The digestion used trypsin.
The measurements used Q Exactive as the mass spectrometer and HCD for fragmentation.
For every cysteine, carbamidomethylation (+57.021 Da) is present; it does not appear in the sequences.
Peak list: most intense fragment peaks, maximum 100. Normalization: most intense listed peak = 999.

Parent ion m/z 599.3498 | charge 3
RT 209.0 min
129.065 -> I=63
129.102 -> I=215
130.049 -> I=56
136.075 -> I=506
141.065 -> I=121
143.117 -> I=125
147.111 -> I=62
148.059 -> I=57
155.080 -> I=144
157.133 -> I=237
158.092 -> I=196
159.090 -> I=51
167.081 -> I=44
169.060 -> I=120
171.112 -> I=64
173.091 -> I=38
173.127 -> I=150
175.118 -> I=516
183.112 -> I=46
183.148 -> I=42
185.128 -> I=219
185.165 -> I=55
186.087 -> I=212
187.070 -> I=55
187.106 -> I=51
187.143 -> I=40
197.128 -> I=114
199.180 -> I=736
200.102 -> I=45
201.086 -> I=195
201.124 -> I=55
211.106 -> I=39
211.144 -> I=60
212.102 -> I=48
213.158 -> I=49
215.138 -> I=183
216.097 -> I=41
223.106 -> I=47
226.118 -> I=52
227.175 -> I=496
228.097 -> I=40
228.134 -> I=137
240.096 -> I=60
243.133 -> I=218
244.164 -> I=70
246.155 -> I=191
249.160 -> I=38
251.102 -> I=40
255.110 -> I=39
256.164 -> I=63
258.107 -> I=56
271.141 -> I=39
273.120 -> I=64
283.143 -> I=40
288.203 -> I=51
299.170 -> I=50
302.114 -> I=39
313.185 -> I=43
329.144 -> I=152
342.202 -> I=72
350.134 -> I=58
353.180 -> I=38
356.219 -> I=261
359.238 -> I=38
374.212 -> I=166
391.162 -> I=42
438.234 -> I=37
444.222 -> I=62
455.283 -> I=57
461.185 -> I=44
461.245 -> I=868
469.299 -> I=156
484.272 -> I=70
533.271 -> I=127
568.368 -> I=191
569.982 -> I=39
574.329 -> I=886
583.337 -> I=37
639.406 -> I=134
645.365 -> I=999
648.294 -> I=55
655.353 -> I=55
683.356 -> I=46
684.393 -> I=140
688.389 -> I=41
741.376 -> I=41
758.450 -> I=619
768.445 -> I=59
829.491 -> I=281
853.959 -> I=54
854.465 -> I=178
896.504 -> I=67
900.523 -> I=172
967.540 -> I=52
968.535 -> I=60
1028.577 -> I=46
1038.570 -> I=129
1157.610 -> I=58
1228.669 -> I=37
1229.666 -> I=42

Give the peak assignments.
175.118 y1
246.155 y2
374.212 y3
461.245 y4
574.329 y5
645.365 y6
758.450 y7
829.491 y8
900.523 y9
1028.577 y10
1228.669 y12
227.175 b2
356.219 b3
469.299 b4
568.368 b5
639.406 b6
768.445 b7
896.504 b8
967.540 b9
1038.570 b10
158.092 y1-17
444.222 y4-17
199.180 a2
143.117 internal VA-28
157.133 internal AL-28
171.112 internal VA
173.091 internal AE-28
173.127 internal LS-28
183.112 internal LS-18
185.128 internal AL
185.165 internal LV-28
200.102 internal QA
201.086 internal AE
201.124 internal LS
213.158 internal LV
215.138 internal LE-28
216.097 internal SQ
240.096 internal EQ-18
243.133 internal LE
256.164 internal AAL
258.107 internal EQ
271.141 internal QAA
329.144 internal AEQ
342.202 internal ELV
455.283 internal LELV
968.535 b9 isotope
1229.666 y12 isotope

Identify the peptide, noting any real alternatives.
LLELVAEQAALALSQAR
Reliability: very high, 99%

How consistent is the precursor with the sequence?
Referenced to the computed m/z of 599.3474, the error is +4.0 ppm.

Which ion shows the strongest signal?
That peak, m/z 645.365, is y6: the last 6 residues (ALSQAR), charge 1+.

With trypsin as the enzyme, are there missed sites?
There are none.